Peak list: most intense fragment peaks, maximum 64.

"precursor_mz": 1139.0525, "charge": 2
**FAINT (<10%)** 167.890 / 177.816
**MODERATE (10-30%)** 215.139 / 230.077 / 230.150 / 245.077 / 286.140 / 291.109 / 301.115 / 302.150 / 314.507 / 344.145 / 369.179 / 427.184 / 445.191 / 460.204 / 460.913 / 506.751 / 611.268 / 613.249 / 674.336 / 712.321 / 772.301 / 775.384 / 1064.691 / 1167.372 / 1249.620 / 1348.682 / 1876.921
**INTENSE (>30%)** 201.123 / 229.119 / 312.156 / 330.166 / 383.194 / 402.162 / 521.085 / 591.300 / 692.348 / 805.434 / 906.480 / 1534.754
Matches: {"DITANDLGEVDEVTITKDDTL": 0.99}
Molecular formula: C95H157N23O41 | Calculated mass: 2276.0907 Da | Precursor mass error: -0.1 ppm | Share of listed intensity explained: 75% | Cleavages seen: 10 of 20 | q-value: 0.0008 | Neutral mass: 2276.090 Da | Termini: one end was not made by the enzyme
Assignments:
201.123 → a2
215.139 → y2-18
229.119 → b2
230.077 → internal-ND
230.150 → internal-TK
245.077 → internal-DE
286.140 → internal-DLG
301.115 → internal-AND
312.156 → b3-18
330.166 → b3
344.145 → internal-EVD
383.194 → b4-18
402.162 → internal-TAND
445.191 → y4-18
460.204 → internal-TKDD
591.300 → y5
613.249 → b6-17
674.336 → y6-18
692.348 → y6
805.434 → y7
906.480 → y8
1249.620 → y11
1348.682 → y12
1534.754 → y14
1876.921 → y17

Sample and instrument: Organism(s): Caenorhabditis elegans. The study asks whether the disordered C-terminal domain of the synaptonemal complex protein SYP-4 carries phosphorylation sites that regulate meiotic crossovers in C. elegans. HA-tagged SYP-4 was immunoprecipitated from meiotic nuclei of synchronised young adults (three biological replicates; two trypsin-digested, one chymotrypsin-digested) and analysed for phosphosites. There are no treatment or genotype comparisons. Sample details: strain: syp-4::ha(ie29); gfp::cosa-1(meIs8); genotype: HA-tagged SYP-4, GFP-tagged COSA-1; material: meiotic nuclei from germline; time: young adult (48 hours after L1); medium: peptone-enriched nematode growth medium with E. coli OP50; treatment: bait: anti-HA antibody (SYP-4::HA); extract: anti-HA immunoprecipitation, in-gel digestion. The peptides come from proteins digested with chymotrypsin.